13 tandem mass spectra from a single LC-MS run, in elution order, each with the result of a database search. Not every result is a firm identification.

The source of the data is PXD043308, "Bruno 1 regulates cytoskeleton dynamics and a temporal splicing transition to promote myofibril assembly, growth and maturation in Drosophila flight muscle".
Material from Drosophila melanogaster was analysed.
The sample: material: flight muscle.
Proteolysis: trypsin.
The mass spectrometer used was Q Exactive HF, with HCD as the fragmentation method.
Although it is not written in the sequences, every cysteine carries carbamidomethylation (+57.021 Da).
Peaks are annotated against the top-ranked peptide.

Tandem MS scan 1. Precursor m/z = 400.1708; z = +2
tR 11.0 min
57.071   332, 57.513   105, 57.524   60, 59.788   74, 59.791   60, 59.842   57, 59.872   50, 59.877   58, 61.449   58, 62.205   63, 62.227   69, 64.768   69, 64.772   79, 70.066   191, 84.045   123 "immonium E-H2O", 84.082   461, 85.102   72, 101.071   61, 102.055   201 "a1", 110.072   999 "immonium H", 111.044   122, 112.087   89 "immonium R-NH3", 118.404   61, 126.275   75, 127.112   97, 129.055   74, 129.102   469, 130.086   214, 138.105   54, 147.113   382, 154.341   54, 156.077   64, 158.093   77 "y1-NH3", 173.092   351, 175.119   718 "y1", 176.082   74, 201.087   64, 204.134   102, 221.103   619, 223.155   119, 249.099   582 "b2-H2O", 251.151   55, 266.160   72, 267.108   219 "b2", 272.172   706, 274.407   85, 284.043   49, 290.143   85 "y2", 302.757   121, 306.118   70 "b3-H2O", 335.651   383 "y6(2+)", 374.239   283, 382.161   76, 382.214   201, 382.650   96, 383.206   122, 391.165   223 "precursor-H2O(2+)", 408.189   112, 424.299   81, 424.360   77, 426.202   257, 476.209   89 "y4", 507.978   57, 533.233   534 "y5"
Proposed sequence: EHGGEDR
ID confidence: medium, 80%
Other contenders: something unlisted [very low, 20%]

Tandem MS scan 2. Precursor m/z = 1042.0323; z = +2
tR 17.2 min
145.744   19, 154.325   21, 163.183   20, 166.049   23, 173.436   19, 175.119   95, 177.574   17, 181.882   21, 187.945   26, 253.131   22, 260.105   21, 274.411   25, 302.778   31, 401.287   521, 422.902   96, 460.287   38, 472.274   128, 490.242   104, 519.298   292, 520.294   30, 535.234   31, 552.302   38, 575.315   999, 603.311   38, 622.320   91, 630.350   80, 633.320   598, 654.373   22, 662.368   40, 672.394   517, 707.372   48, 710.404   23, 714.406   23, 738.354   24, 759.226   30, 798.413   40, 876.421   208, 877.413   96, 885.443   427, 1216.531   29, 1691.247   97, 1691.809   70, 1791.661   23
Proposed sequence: not identified

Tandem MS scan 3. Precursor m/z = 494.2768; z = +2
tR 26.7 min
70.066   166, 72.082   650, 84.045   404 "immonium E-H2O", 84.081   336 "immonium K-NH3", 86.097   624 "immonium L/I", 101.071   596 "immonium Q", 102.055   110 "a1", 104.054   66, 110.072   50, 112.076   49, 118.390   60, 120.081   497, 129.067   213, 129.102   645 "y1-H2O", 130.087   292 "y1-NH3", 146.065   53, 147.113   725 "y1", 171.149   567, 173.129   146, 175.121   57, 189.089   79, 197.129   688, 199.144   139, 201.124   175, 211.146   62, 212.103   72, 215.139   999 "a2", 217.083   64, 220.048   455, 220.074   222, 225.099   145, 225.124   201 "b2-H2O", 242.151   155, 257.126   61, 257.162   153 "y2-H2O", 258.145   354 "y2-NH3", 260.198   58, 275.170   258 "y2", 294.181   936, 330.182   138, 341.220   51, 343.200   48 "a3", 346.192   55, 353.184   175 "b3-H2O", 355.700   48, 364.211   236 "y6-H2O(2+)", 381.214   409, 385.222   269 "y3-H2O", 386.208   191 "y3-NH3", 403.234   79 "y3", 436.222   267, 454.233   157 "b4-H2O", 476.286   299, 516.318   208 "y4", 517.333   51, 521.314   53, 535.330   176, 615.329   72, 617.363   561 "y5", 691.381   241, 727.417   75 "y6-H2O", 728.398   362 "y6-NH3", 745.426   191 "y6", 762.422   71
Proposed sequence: EIQTLQQK
ID confidence: high, 99%

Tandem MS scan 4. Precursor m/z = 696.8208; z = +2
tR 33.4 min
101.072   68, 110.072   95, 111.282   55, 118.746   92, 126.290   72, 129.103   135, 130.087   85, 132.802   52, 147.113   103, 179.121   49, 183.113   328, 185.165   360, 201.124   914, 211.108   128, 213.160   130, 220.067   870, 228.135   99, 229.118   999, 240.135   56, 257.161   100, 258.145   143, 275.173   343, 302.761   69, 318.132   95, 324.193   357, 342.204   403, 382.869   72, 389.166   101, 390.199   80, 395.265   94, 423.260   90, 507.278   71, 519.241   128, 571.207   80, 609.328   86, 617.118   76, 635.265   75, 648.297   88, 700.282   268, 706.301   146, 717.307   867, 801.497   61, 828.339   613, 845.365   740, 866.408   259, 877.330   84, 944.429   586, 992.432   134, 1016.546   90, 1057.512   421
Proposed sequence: no reliable match

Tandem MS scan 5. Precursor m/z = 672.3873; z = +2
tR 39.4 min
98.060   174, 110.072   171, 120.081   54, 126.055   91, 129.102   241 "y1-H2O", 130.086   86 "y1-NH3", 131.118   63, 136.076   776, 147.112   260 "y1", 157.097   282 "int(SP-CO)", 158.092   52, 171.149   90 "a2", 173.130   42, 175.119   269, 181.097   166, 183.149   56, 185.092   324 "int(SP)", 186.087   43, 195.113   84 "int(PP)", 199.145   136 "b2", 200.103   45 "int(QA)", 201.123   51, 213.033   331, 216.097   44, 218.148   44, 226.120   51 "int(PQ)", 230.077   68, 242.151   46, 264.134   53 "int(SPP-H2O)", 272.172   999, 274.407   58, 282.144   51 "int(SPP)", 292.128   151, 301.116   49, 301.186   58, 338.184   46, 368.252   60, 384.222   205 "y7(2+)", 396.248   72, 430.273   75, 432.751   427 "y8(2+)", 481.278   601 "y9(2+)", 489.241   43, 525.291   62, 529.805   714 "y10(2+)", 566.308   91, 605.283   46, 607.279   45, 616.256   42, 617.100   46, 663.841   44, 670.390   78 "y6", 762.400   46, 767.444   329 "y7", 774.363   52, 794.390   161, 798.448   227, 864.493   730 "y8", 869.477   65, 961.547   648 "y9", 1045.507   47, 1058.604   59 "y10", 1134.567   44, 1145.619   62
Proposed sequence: VVSPPPPPQAQVK
ID confidence: high, 98%

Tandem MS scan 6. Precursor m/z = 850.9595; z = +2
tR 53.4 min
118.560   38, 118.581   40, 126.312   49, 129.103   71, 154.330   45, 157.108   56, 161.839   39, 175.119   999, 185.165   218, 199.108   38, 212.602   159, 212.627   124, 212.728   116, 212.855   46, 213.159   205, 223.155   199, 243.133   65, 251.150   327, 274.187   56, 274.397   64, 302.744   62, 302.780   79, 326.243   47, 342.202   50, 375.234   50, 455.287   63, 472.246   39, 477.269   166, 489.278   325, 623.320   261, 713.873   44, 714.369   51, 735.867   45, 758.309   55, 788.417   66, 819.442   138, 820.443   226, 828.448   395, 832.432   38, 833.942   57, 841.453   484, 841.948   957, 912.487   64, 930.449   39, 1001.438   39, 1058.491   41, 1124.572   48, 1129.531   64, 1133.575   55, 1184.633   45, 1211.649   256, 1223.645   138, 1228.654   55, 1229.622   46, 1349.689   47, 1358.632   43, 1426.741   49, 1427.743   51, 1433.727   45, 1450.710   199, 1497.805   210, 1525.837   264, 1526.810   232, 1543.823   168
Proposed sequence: unidentified

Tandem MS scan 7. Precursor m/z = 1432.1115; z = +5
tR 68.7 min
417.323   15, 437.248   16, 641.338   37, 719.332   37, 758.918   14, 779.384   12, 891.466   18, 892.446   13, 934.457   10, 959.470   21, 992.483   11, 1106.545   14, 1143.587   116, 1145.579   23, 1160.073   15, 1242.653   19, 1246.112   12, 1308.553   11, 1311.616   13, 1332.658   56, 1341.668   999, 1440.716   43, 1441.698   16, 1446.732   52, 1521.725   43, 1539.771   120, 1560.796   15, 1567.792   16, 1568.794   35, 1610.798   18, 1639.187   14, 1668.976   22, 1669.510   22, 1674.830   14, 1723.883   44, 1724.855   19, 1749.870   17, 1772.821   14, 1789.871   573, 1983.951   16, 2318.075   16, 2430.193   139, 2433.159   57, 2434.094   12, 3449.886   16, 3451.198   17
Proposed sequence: no confident match

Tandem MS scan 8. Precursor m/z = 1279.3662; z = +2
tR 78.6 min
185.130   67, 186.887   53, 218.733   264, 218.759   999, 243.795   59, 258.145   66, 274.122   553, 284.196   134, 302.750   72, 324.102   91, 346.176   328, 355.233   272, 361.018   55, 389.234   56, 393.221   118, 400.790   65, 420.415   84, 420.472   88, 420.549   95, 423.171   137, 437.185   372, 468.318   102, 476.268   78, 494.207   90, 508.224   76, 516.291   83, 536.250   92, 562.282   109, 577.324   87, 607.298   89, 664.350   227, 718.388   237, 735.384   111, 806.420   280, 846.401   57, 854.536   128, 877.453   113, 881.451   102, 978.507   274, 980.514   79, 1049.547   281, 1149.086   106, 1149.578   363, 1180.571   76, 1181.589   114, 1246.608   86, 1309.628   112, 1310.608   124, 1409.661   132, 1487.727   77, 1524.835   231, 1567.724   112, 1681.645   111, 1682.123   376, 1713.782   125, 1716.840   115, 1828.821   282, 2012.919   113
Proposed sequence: not identified

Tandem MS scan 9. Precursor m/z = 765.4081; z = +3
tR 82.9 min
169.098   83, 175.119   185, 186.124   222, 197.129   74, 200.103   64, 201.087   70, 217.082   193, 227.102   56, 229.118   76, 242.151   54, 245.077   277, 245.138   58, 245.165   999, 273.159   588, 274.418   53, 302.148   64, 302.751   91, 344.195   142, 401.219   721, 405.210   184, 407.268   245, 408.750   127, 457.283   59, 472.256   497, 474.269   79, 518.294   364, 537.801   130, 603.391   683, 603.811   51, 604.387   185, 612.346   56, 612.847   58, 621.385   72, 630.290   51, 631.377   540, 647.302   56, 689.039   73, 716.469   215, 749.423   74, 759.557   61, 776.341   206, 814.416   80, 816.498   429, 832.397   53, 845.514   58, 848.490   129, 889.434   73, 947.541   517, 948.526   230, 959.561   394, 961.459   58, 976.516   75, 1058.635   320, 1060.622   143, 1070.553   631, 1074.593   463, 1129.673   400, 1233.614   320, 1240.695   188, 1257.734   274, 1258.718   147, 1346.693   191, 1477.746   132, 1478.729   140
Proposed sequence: unidentified

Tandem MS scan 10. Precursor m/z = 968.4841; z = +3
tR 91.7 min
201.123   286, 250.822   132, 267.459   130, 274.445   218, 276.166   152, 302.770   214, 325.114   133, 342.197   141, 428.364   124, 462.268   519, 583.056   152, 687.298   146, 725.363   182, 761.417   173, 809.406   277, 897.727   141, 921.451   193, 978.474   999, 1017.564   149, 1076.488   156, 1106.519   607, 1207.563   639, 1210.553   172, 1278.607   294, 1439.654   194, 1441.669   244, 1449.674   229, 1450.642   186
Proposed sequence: no reliable match

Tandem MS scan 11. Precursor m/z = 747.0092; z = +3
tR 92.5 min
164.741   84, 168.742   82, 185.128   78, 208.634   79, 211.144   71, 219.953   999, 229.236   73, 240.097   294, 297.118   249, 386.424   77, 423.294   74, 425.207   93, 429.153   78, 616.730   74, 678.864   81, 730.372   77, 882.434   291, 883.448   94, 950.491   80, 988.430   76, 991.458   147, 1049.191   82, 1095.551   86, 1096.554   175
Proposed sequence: no confident match

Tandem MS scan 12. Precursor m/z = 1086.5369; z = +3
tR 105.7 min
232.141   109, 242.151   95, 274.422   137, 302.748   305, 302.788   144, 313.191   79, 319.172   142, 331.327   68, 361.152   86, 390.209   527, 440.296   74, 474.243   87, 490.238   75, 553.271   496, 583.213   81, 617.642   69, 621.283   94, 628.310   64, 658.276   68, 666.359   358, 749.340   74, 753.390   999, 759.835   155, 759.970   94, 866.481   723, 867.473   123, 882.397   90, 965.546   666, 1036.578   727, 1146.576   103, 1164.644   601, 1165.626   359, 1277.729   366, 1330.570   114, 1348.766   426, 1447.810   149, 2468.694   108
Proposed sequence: no confident match

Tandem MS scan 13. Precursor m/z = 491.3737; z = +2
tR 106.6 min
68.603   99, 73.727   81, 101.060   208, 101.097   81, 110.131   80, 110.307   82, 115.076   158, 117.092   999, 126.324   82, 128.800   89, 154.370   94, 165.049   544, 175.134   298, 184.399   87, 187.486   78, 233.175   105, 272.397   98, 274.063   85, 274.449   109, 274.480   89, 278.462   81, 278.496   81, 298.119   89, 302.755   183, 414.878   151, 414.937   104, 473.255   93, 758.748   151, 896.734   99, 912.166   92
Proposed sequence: no confident match